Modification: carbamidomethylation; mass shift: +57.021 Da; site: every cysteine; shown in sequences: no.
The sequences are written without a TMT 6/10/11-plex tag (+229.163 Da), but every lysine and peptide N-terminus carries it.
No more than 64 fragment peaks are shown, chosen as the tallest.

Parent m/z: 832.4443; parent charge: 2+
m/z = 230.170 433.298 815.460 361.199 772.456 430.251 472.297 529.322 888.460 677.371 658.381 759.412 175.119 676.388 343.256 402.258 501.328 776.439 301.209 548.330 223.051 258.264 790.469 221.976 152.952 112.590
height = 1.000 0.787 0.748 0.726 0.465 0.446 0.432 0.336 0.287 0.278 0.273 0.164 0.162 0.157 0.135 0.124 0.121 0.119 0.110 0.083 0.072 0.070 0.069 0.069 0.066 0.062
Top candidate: AEVTEEVEDGK
ID confidence: 99%
Chemical formula: C65[13C]8H120N14[15N]2O27
Calculated mass: 1662.8718 Da
Intensity explained: 52%
Cleavages seen: 8 of 10
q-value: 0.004
Fragment assignments: tag ion 230.17; y2 433.30; b2 430.25; b3 529.32; b6 888.46; y4 677.37; b5 759.41; a2 402.26; a3 501.33; y5 776.44; b1 301.21; y3 548.33

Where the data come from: organism=Homo sapiens. Sample details: material: lysate mix of HEK293, K-562, HepG2 cells and placenta; method: kinobeads pull-down, TMT labelled. The peptides result from digestion with trypsin.